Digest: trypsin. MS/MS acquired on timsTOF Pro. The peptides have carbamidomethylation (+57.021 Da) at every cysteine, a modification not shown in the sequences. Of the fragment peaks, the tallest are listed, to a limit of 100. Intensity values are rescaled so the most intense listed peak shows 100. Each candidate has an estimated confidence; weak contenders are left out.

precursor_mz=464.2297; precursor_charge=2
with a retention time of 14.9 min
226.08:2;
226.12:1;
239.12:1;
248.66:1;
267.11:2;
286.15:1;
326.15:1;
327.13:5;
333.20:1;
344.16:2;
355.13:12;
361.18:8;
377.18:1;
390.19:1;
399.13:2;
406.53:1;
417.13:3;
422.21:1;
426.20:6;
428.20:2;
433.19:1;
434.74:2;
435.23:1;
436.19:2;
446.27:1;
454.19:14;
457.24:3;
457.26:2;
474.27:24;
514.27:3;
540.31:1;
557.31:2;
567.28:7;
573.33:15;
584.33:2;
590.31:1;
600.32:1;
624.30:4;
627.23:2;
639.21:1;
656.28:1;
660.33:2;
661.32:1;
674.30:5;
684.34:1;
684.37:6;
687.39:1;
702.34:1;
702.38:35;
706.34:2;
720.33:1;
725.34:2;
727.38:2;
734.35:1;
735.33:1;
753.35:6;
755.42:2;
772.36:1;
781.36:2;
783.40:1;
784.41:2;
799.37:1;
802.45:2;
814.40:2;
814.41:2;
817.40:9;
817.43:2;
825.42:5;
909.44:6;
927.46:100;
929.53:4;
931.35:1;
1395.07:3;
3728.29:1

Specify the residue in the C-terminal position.
Arginine (R).

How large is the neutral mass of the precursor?
M = (m/z − 1.00728) × 2 = 926.445 Da.

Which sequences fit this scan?
(pyro)-QNEVLEGR, 95%

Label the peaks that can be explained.
361.18  y3
474.27  y4
573.33  y5
702.38  y6
226.08  b2
355.13  b3
454.19  b4
567.28  b5
753.35  b7
344.16  y3-NH3
457.24  y4-NH3
684.37  y6-H2O
436.19  b4-H2O
735.33  b7-H2O
327.13  a3
426.20  a4
725.34  a7
927.46  p

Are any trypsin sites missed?
Missed sites: 0.